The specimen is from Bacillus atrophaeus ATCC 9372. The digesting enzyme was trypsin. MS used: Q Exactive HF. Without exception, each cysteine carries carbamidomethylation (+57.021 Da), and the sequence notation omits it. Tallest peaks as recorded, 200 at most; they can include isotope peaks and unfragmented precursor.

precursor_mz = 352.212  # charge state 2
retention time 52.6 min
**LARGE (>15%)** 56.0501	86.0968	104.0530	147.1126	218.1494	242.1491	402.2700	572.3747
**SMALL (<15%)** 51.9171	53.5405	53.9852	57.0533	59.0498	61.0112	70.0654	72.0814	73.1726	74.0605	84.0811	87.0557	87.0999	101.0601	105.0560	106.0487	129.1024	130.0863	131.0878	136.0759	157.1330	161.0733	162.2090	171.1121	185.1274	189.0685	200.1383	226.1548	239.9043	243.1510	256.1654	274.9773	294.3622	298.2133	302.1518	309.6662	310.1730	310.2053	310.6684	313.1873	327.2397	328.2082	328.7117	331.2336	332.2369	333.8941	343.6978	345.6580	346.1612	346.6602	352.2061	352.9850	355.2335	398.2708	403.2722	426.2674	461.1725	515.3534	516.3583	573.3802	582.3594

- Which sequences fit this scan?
  MGIALAK
Est. probability: 0.99
Close rivals: none

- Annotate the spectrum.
  84.0811 = Imm-K-NH3 | 86.0968 = Imm-L/I | 87.0999 = Imm-L/I isotope | 104.0530 = Imm-M | 105.0560 = Imm-M isotope | 129.1024 = y1-H2O | 130.0863 = y1-NH3 | 131.0878 = y1-NH3 isotope | 147.1126 = y1 | 157.1330 = int(IA-CO) | 161.0733 = a2 | 171.1121 = int(GI) | 185.1274 = int(IA) | 189.0685 = b2 | 200.1383 = y2-H2O | 218.1494 = y2 | 242.1491 = int(GIA) | 243.1510 = int(GIA) isotope | 256.1654 = int(ALA) | 298.2133 = int(IAL) | 302.1518 = b3 | 331.2336 = y3 | 332.2369 = y3 isotope | 343.6978 = precursor-NH3++ | 355.2335 = int(GIAL) | 402.2700 = y4 | 403.2722 = y4 isotope | 515.3534 = y5 | 516.3583 = y5 isotope | 572.3747 = y6 | 573.3802 = y6 isotope

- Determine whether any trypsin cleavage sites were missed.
  The peptide contains none.